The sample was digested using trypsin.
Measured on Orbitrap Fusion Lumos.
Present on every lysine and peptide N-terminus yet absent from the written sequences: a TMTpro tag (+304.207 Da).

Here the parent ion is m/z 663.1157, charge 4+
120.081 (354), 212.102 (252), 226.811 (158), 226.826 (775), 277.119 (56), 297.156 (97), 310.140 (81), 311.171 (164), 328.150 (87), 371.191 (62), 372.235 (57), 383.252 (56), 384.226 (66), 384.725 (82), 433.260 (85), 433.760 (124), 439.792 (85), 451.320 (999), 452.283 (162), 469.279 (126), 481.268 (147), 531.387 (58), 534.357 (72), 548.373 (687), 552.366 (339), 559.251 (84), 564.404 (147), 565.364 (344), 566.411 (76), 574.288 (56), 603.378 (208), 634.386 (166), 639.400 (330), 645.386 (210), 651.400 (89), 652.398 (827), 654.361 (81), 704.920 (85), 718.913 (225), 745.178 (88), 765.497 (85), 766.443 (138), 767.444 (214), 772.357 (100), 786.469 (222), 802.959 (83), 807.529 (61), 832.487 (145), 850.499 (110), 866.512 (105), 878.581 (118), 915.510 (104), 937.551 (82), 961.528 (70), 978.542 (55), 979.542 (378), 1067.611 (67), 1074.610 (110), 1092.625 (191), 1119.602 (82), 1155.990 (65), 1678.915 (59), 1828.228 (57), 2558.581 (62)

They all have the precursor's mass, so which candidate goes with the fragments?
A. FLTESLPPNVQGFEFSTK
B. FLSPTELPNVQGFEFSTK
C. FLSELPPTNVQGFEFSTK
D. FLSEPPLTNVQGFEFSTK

The answer is FLSPTELPNVQGFEFSTK, option B. Number of matched b and y ions: 9 for A, 12 for B, 9 for C and 9 for D.

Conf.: 99%
Peak assignments: 120.081 = Imm-F, 212.102 = internal-PN, 277.119 = internal-FE, 310.140 = internal-PTE-H2O, 311.171 = internal-PNV, 328.150 = internal-PTE, 451.320 = y1, 452.283 = b1, 534.357 = y2-H2O, 552.366 = y2, 565.364 = b2, 634.386 = b3-H2O, 639.400 = y3, 652.398 = b3, 786.469 = y4, 832.487 = b5-H2O, 850.499 = b5, 915.510 = y5, 961.528 = b6-H2O, 979.542 = b6, 1074.610 = b7-H2O, 1092.625 = b7, 1119.602 = y7